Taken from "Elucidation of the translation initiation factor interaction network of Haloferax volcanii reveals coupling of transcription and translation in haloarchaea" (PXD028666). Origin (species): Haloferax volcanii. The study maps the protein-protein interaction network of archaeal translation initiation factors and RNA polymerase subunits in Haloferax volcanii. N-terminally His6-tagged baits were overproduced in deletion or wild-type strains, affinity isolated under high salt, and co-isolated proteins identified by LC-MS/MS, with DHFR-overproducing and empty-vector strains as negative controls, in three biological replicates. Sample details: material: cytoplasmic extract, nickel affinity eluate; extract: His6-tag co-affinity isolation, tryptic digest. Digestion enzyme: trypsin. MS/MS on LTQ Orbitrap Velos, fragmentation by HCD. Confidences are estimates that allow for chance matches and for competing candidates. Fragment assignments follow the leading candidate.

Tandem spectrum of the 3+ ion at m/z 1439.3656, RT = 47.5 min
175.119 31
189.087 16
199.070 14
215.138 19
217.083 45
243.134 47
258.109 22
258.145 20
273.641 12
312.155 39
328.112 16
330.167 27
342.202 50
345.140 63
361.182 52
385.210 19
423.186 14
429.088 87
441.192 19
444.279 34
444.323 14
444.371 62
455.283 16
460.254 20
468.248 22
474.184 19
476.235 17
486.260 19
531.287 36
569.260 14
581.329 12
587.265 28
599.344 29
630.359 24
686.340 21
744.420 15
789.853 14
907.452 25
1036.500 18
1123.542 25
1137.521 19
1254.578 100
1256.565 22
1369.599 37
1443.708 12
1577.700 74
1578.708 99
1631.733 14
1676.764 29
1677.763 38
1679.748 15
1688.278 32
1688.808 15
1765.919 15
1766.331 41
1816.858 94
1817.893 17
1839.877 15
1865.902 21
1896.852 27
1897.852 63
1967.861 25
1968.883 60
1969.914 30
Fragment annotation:
- y1, 175.119
- a2, 215.138
- b2, 243.134
- internal ADA, 258.109
- internal VTG, 258.145
- b3-H2O, 312.155
- b3, 330.167
- internal LDL, 342.202
- internal SEQ, 345.140
- y3, 361.182
- internal GVLD, 385.210
- b4-H2O, 441.192
- internal LDLI, 455.283
- y4, 460.254
- internal ESEQ, 474.184
- y5, 531.287
- b5-H2O, 569.260
- b5, 587.265
- y6, 630.359
- b6, 686.340
- y8, 907.452
- y9, 1036.500
- y10, 1123.542
- y11, 1254.578
- y12, 1369.599
- y14, 1577.700
- y14 iso1, 1578.708
- y15, 1676.764
- y15 iso1, 1677.763
- y17, 1896.852
- y18, 1967.861
- b37-NH3²⁺, 1969.914
Assignment: LESEQVTGVLDLILSEMADAYAAGYVHADMSEYNVAVGER
Posterior probability: 90%
Next best: -
Modifications: none | Molecular formula: C187H291N47O66S2 | Calculated mass: 4315.0301 Da | Precursor mass error: +10.4 ppm | Intensity explained: 55% | Backbone bonds with an ion: 18 of 39